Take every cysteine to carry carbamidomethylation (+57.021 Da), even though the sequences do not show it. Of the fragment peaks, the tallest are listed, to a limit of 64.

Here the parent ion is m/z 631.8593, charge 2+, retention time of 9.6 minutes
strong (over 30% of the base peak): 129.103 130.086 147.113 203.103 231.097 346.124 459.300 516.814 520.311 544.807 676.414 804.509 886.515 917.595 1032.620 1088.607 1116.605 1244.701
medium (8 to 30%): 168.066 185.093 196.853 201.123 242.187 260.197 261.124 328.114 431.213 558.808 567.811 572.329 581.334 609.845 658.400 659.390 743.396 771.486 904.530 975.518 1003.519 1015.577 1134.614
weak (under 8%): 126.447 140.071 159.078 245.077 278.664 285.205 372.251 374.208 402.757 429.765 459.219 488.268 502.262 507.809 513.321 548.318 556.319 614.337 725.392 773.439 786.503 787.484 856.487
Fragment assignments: 147.113: y1, 260.197: y2, 520.311: y4, 676.414: y5, 804.509: y6, 402.757: y6^2+, 917.595: y7, 459.300: y7^2+, 1032.620: y8, 516.814: y8^2+, 581.334: y9^2+, 231.097: b2, 346.124: b3, 1003.519: b8, 502.262: b8^2+, 1116.605: b9, 558.808: b9^2+, 129.103: y1-H2O, 130.086: y1-NH3, 242.187: y2-H2O, 659.390: y5-NH3, 787.484: y6-NH3, 507.809: y8-H2O^2+, 572.329: y9-H2O^2+, 328.114: b3-H2O, 725.392: b6-H2O, 203.103: a2, 1088.607: a9, 245.077: int(ED), 261.124: int(PY), 285.205: int(KR), 374.208: int(PYI)
Rank 1: TEDIKRPYIK
Assignment confidence: 99%
Modified residues: none
Calculated monoisotopic mass: 1261.7030 Da
Mass error: +0.8 ppm
Share of listed intensity explained: 70%
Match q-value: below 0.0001
Protein match: 60S ribosomal protein L20 (SMACR_04642, A0A8S8ZD50)
Residues: 106-115
Protein's organism: Sordaria macrospora
Observed mass: 1261.704 Da
Residues whose order the peaks leave open: P7-Y8

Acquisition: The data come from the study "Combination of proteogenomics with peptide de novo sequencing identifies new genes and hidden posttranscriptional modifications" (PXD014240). This one is from Sordaria macrospora. Conditions of this sample: strain: R19027 (wild type); genotype: wild type; genome: PRJNA391581; material: mycelium; time: 7 days; medium: BMM liquid medium; method: trypsin digestion, pH 8. The peptides come from proteins digested with trypsin.